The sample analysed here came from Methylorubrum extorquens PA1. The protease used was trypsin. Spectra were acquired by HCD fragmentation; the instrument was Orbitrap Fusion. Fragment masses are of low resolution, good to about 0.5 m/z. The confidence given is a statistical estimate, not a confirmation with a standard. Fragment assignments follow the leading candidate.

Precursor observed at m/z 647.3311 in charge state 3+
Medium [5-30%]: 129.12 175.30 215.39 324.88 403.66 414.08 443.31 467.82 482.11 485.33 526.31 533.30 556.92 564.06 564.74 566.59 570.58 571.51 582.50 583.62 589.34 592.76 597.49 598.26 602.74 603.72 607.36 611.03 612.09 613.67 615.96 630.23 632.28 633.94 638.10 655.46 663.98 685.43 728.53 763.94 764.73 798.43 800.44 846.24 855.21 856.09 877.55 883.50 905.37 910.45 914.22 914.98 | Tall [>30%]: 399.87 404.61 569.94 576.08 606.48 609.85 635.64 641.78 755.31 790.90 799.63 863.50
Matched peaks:
ion	m/z
y10(2+)	606.48
y16(3+)	609.85
p-H2O(3+)	641.78
y15(3+)	576.08
y14(2+)	799.63
y15(2+)	863.50
y10(3+)	404.61
y12(2+)	728.53
y7 or b16(2+)	883.50
y1	175.30
y16(2+)	914.22
y13(2+)	763.94
b5	485.33
y11(2+)	663.98
b12(2+)	685.43
b4	414.08
b14(2+)	798.43
b2	215.39
y9(2+)	526.31
Matches:
1. LTQAAEDC[Carbamidomethyl]PARRPEAVR - confident, 99%
Molecular formula: C79H134N28O27S | Theoretical neutral mass: 1938.9694 Da | Precursor mass error: +1.1 ppm | Intensity explained: 46% | Bonds covered: 11 of 16 | Precursor neutral mass: 1938.971 Da | Order not shown by the fragments: P9-R12, P13-E14, A15-V16